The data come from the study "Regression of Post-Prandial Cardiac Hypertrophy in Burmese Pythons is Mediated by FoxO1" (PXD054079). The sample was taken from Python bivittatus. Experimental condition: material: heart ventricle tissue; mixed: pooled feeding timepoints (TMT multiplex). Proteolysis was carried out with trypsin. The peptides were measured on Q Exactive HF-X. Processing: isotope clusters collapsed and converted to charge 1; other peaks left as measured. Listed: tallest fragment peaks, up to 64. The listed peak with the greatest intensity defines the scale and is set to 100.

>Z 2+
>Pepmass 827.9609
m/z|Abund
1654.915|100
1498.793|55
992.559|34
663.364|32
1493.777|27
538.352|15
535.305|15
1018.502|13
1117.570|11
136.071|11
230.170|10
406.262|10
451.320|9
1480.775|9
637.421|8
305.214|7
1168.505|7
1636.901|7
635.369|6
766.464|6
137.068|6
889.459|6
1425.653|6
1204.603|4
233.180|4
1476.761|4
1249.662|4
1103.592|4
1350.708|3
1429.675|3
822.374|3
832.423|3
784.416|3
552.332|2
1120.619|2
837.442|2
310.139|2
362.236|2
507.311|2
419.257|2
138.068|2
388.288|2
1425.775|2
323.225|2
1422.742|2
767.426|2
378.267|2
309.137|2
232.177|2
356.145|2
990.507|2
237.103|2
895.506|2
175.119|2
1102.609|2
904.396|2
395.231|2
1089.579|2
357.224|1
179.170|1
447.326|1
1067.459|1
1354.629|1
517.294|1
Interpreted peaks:
305.21  tag ion
356.15  int PEE
378.27  a1
406.26  b1
451.32  y1
507.31  a2
517.29  b2-H2O
535.31  b2
538.35  y2
635.37  a3
637.42  y3
663.36  b3
766.46  y4
889.46  b5
895.51  y5
990.51  a6
992.56  y6
1018.50  b6
1089.58  a7
1102.61  y7-H2O
1103.59  y7-NH3
1117.57  b7
1120.62  y7
1204.60  b8
1249.66  y8
1654.92  prec
Proposed sequence: [+304.2071]-TEQPEEVSK[+304.2071] - very high
Mods: a TMTpro tag on the N-terminus and a TMTpro tag on K9
Formula: C59[13C]14H121N13[15N]4O25
Calculated monoisotopic mass: 1653.9071 Da
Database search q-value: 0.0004
Taxon: Python bivittatus
Measured neutral mass: 1653.907 Da